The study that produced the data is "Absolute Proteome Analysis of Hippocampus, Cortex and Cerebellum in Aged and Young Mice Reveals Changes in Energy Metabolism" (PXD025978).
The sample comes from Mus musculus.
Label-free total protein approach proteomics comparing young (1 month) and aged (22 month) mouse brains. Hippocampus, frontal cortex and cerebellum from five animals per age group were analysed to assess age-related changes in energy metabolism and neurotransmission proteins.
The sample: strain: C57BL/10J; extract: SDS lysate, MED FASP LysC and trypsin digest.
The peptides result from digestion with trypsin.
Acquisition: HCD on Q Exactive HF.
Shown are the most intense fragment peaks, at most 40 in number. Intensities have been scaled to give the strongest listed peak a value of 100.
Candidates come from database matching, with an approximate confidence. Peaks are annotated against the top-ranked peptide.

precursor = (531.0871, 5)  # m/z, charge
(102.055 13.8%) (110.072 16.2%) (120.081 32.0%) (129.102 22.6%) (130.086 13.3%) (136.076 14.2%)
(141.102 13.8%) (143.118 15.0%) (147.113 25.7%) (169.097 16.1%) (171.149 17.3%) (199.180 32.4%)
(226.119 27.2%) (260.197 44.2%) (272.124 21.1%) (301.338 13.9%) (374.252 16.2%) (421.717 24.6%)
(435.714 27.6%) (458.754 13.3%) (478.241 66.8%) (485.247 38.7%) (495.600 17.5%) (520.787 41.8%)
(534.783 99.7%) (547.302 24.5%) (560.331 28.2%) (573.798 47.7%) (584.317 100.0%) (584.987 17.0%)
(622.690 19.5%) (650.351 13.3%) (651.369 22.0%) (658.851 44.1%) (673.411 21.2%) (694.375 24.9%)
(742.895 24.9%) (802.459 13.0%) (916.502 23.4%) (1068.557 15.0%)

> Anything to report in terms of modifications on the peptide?
No, there is none to report.

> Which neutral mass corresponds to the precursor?
The expression (m/z − 1.00728) × 5 evaluates to 2650.399 Da.

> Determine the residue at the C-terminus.
Lysine, K.

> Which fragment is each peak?
147.113: y1 | 374.252: y3 | 560.331: y4 | 673.411: y5 | 802.459: y6 | 916.502: y7 | 458.754: y7²⁺ | 573.798: y9²⁺ | 658.851: y11²⁺ | 694.375: y12²⁺ | 742.895: y13²⁺ | 495.600: y13³⁺ | 226.119: b4²⁺ | 478.241: b8²⁺ | 1068.557: b9 | 534.783: b9²⁺ | 584.317: b10²⁺ | 129.102: y1-H2O | 130.086: y1-NH3 | 171.149: a2 | 141.102: internal PA-CO | 169.097: internal PA | 102.055: E immonium | 110.072: H immonium | 136.076: Y immonium

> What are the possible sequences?
VVHDYRQGIVPAGLTENELWRAK - 0.99

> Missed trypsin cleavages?
2 missed, following R6 and R21.

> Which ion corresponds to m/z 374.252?
The ion y3 gives the peak at m/z 374.252; it corresponds to the last 3 residues (RAK), charge 1+.